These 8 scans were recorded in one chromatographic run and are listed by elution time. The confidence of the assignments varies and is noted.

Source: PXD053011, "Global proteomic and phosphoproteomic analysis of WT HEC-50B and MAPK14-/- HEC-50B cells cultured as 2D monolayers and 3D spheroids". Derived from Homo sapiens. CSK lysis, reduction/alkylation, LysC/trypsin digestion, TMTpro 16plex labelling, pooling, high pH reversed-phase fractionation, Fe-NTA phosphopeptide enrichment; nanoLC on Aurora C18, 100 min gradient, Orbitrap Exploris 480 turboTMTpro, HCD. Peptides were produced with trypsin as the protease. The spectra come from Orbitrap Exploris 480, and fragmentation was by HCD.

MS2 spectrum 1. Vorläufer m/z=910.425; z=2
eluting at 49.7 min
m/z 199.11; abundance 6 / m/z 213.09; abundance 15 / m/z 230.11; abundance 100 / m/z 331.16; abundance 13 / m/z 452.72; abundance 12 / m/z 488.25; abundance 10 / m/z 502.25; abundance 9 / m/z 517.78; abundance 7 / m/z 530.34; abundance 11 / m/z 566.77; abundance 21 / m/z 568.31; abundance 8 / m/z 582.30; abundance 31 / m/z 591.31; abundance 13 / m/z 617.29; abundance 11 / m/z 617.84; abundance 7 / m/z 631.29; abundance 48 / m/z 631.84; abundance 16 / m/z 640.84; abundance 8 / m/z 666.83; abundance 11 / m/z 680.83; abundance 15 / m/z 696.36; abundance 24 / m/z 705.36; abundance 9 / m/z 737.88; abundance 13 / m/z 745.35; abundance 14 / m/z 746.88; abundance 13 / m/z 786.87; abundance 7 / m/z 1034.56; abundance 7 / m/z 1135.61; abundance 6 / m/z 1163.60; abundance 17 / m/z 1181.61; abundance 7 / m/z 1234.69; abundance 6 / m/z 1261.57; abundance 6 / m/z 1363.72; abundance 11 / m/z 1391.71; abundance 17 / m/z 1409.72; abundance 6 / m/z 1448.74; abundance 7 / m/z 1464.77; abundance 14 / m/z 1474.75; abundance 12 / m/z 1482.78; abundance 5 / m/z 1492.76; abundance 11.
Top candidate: (+304.21)-RS(+79.97)FEVEEVETPN
Confidence: very strong, 99%
Could also be: -
PTMs: a TMTpro tag on the N-terminus and phosphorylation on S2
Molecular formula: C69[13C]7H120N17[15N]2O30P
Intensity explained: 68%
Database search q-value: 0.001
Source protein: Septin-9 (SEPTIN9, Q9UHD8)
Position in protein: 29-40
Termini: one end was not made by the enzyme
What each peak is: 199.11 -> int(TP), 213.09 -> y2-NH3, 230.11 -> y2, 331.16 -> y3, 517.78 -> b6-H3PO4²⁺, 530.34 -> b2-H3PO4, 566.77 -> b6²⁺, 582.30 -> b7-H3PO4²⁺, 631.29 -> b7²⁺, 631.84 -> b8-H3PO4²⁺, 680.83 -> b8²⁺, 696.36 -> b9-H3PO4²⁺, 745.35 -> b9²⁺, 746.88 -> b10-H3PO4²⁺, 786.87 -> b10-H2O²⁺, 1034.56 -> b6-H3PO4, 1163.60 -> b7-H3PO4, 1261.57 -> b7, 1391.71 -> b9-H3PO4, 1492.76 -> b10-H3PO4

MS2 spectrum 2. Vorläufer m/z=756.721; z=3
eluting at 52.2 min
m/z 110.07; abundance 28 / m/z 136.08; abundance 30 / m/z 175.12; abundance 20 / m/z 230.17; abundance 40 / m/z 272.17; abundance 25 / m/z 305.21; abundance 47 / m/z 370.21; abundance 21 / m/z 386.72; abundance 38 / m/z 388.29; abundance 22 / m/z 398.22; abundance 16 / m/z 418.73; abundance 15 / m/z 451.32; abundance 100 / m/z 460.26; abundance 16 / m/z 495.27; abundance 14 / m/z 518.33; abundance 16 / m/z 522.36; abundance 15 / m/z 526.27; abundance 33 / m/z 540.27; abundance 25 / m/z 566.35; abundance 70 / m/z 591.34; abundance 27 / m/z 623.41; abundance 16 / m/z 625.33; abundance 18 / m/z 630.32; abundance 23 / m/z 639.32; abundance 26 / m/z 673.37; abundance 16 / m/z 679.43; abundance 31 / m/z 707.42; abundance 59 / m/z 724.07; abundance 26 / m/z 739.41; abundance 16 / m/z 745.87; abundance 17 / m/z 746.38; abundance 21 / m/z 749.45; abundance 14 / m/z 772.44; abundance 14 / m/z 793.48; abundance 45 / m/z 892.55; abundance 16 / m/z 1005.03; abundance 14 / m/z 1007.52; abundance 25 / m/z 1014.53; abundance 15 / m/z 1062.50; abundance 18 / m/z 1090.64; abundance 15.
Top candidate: (+304.21)-RNQS(+79.97)FC(+57.02)PTVNLDK(+304.21) at M+1
Confidence: very strong, 99%
Could also be: -
PTMs: a TMTpro tag on the N-terminus, phosphorylation on S4, carbamidomethylation on C6 and a TMTpro tag on K13
Molecular formula: C82[13C]14H158N23[15N]4O31PS
Intensity explained: 45%
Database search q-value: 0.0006
Source protein: Large ribosomal subunit protein uL15 (RPL27A, P46776)
Position in protein: 65-77
What each peak is: 305.21 -> whole tag, 386.72 -> b4-H3PO4²⁺, 451.32 -> y1, 460.26 -> b5-H3PO4²⁺, 540.27 -> b6-H3PO4²⁺, 566.35 -> y2, 639.32 -> b8-H3PO4²⁺, 679.43 -> y3, 745.87 -> b10-H3PO4²⁺, 746.38 -> b10-H3PO4²⁺ iso1, 772.44 -> b4-H3PO4, 793.48 -> y4, 892.55 -> y5, 1090.64 -> y7

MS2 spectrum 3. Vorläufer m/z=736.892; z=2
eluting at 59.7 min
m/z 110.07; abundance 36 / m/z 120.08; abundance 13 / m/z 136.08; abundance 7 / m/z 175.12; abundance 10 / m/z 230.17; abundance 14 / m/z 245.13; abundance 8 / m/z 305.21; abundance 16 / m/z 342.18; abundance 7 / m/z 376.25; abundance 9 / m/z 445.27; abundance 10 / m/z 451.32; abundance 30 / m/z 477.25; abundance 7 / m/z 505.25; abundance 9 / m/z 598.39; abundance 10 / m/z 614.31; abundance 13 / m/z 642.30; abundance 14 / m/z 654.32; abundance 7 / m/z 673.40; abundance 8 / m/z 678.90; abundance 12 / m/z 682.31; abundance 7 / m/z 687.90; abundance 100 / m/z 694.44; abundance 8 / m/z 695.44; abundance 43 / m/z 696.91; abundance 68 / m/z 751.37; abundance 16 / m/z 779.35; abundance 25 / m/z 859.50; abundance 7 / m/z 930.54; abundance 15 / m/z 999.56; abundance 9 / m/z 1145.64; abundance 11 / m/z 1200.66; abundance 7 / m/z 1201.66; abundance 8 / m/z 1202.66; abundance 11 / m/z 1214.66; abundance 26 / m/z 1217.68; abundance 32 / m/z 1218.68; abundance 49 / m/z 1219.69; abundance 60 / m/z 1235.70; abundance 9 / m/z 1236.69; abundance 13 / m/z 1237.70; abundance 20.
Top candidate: (+304.21)-AS(+79.97)ASVSALIGGR
Confidence: strong, 85%
Could also be: -
PTMs: a TMTpro tag on the N-terminus and phosphorylation on S2
Molecular formula: C53[13C]7H107N16[15N]2O22P
Intensity explained: 23%
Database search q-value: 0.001
Source protein: Isoform Crk-I of Adapter molecule crk (CRK, P46108-2)
Position in protein: 193-204
Termini: one end was not made by the enzyme
What each peak is: 175.12 -> y1, 305.21 -> whole tag, 376.25 -> b1, 445.27 -> b2-H3PO4, 673.40 -> y7, 687.90 -> p-H3PO4²⁺, 859.50 -> y9, 930.54 -> y10, 999.56 -> y11-H3PO4

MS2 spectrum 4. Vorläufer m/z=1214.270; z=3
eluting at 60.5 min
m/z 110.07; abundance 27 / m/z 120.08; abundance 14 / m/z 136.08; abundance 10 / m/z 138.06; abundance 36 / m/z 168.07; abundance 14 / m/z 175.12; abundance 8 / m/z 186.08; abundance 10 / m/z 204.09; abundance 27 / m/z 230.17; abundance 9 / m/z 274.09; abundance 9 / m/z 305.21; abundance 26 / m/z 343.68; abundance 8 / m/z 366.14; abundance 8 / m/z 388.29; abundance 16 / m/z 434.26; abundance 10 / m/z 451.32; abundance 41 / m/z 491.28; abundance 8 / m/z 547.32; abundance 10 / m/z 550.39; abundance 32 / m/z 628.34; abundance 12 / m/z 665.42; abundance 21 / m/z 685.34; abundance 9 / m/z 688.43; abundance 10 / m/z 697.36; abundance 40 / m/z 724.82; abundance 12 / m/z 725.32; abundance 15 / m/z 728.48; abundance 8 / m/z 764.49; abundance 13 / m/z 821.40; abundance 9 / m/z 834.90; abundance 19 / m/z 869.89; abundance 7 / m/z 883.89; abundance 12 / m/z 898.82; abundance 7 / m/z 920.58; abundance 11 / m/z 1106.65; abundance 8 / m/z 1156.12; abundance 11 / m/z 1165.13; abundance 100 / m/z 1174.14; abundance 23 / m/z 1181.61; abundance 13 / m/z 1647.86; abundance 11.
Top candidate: (+304.21)-EGHS(+79.97)PEGSTVTYHLLGPQEEGEGVVDVK(+304.21) at M+2
Confidence: moderate, 75%
Could also be: (+304.21)-EGHSPEGS(+79.97)TVTYHLLGPQEEGEGVVDVK(+304.21) at M+2 - very weak, 5%
Source protein: Peroxisomal membrane protein PEX14 (PEX14, O75381)
Position in protein: 279-306
What each peak is (best match): 110.07 -> immonium H, 136.08 -> immonium Y, 305.21 -> whole tag, 434.26 -> b1, 451.32 -> y1, 491.28 -> b2, 550.39 -> y2, 628.34 -> b3, 665.42 -> y3, 697.36 -> b4-H3PO4, 724.82 -> b11-H2O²⁺, 725.32 -> b11-H2O²⁺ iso1, 764.49 -> y4, 834.90 -> b13-H3PO4²⁺, 883.89 -> b13²⁺, 920.58 -> y6, 1106.65 -> y8

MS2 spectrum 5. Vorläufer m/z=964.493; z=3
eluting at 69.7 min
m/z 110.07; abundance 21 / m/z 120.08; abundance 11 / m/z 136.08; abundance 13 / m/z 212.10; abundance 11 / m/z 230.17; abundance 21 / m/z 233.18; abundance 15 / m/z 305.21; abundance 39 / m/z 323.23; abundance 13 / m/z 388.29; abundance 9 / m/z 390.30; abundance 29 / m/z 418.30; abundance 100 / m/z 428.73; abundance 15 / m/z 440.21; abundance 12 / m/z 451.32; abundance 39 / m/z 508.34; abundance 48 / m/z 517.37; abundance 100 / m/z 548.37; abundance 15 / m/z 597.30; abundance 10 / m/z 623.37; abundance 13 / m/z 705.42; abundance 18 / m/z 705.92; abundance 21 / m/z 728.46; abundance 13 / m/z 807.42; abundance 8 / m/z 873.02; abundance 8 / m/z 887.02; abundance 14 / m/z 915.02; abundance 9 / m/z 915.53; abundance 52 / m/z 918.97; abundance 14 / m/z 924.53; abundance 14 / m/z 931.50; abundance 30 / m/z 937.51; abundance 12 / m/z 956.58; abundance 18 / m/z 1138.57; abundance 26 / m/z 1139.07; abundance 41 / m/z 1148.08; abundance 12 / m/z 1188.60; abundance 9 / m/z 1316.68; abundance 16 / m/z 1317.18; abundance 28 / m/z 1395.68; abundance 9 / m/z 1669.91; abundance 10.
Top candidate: (+304.21)-IVPNIDAGSIISDTERS(+79.97)DDGK(+304.21) at M+1
Confidence: moderate, 80%
Could also be: (+304.21)-IVPNIDAGSIISDT(+79.97)ERSDDGK(+304.21) at M+1 - very weak, 15%
Source protein: Neurobeachin (NBEA, Q8NFP9)
Position in protein: 1251-1271
What each peak is (best match): 212.10 -> int(PN), 305.21 -> whole tag, 390.30 -> a1, 418.30 -> b1, 440.21 -> int(PNID), 451.32 -> y1, 508.34 -> y2, 517.37 -> b2, 597.30 -> y8-H3PO4²⁺, 623.37 -> y3, 728.46 -> b4, 807.42 -> y5-H3PO4, 918.97 -> y15-H3PO4²⁺, 931.50 -> p-H3PO4³⁺, 956.58 -> b6, 1138.57 -> y19-H3PO4²⁺, 1139.07 -> y19-H3PO4²⁺ iso1, 1395.68 -> y10-H3PO4

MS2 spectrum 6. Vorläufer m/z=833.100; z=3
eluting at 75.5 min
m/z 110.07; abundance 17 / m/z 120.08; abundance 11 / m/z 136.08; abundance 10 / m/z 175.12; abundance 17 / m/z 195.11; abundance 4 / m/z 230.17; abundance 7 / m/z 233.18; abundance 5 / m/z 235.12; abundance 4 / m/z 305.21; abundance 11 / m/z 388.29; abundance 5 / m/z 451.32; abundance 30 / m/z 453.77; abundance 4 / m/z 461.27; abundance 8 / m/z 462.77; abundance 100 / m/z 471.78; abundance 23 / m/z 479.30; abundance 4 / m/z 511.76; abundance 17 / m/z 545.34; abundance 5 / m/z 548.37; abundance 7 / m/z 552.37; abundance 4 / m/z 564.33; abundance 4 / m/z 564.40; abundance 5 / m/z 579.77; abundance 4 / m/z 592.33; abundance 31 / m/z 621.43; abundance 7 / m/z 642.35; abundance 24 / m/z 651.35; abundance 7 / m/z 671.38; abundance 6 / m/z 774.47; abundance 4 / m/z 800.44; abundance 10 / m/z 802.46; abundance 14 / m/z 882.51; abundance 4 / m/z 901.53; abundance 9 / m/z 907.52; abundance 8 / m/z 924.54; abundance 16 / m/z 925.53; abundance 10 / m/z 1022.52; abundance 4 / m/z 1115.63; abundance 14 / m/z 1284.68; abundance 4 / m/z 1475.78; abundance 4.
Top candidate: (+304.21)-GTEPIVVDPFDPRGS(+79.97)GSLLR at M+1
Confidence: strong, 85%
Could also be: (+304.21)-GTEPIVVDPFDPRGSGS(+79.97)LLR at M+1 - very weak, 5%
PTMs: a TMTpro tag on the N-terminus and phosphorylation on S15
Molecular formula: C101[13C]7H176N27[15N]2O36P
Intensity explained: 59%
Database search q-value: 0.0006
Source protein: E3 ubiquitin-protein ligase CBL (CBL, P22681)
Position in protein: 425-444
What each peak is (best match): 120.08 -> immonium F, 175.12 -> y1, 305.21 -> whole tag, 462.77 -> y9-H3PO4²⁺, 511.76 -> y9²⁺, 545.34 -> y5, 564.33 -> a3, 592.33 -> b3, 642.35 -> y12-H3PO4²⁺, 671.38 -> y7-H3PO4, 774.47 -> a5, 802.46 -> b5, 901.53 -> b6, 924.54 -> y9-H3PO4, 1022.52 -> y9, 1115.63 -> b8

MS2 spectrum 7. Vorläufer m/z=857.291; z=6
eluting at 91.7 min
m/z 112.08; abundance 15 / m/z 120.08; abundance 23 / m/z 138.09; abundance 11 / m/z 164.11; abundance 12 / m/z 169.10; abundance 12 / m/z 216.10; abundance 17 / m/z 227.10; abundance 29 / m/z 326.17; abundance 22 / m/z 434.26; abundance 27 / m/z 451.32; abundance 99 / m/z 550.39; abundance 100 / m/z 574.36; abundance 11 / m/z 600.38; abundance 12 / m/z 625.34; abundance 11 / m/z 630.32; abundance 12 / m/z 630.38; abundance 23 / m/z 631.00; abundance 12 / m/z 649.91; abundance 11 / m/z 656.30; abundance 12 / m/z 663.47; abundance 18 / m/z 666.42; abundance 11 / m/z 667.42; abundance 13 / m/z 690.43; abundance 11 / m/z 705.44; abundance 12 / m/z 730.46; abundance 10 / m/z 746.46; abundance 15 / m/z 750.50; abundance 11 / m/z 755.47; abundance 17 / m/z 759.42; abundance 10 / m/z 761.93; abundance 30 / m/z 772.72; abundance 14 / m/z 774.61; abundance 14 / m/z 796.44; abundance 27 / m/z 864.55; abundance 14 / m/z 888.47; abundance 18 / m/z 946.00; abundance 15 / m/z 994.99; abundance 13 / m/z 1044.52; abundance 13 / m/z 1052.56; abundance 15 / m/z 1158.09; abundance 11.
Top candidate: (+304.21)-EPVEETTK(+304.21)S(+79.97)PSDVNISAQPALSNFISQLEPEVFNSLVK(+304.21) at M+2
Confidence: moderate, 70%
Could also be: -
What each peak is: 120.08 -> immonium F, 169.10 -> int(PA), 216.10 -> int(SQ), 227.10 -> int(EP), 326.17 -> int(PVE), 434.26 -> b1, 451.32 -> y1, 550.39 -> y2, 630.32 -> int(PALSNF), 630.38 -> b3, 663.47 -> y3, 750.50 -> y4, 759.42 -> b4, 761.93 -> b8²⁺, 796.44 -> b9-H3PO4²⁺, 864.55 -> y5, 888.47 -> b5, 946.00 -> b12-H3PO4²⁺, 994.99 -> b12²⁺, 1044.52 -> b13²⁺, 1052.56 -> b14-H3PO4²⁺, 1158.09 -> b15²⁺

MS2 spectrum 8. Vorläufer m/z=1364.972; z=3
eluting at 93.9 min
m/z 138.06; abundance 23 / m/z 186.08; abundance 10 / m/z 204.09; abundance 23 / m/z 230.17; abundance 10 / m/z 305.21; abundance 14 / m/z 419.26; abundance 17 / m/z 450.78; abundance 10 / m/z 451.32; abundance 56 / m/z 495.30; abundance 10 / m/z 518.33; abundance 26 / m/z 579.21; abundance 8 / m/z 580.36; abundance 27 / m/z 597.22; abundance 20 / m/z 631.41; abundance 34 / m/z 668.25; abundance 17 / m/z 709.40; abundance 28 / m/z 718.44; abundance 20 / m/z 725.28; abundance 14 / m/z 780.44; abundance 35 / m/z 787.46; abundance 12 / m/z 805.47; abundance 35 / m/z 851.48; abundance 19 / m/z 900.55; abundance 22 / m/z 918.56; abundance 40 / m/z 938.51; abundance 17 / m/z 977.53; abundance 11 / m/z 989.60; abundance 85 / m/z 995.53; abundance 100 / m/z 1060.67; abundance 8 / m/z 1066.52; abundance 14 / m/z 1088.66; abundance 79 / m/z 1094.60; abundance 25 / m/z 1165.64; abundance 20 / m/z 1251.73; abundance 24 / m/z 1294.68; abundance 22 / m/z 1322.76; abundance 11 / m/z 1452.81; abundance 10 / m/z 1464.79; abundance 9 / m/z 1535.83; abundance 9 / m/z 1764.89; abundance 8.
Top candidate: (+304.21)-NVLSSLAVYAEDS(+79.97)EPES(+79.97)DGEAGIEAVGSAAEEK(+304.21) at M+1
Confidence: very strong, 99%
Could also be: -
PTMs: a TMTpro tag on the N-terminus, phosphorylation on S13, phosphorylation on S17 and a TMTpro tag on K33
Molecular formula: C155[13C]14H271N37[15N]4O71P2
Intensity explained: 84%
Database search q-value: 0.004
Source protein: SAP30-binding protein (SAP30BP, Q9UHR5)
Position in protein: 6-38
What each peak is: 305.21 -> whole tag, 419.26 -> b1, 451.32 -> y1, 518.33 -> b2, 580.36 -> y2, 631.41 -> b3, 709.40 -> y3, 718.44 -> b4, 780.44 -> y4, 787.46 -> b5-H2O, 805.47 -> b5, 851.48 -> y5, 900.55 -> b6-H2O, 918.56 -> b6, 938.51 -> y6, 977.53 -> y7-H2O, 989.60 -> b7, 995.53 -> y7, 1060.67 -> a8, 1066.52 -> y19-H3PO4²⁺, 1088.66 -> b8, 1094.60 -> y8, 1165.64 -> y9, 1251.73 -> b9, 1294.68 -> y10, 1322.76 -> b10, 1464.79 -> y12, 1535.83 -> y13, 1764.89 -> b14-H3PO4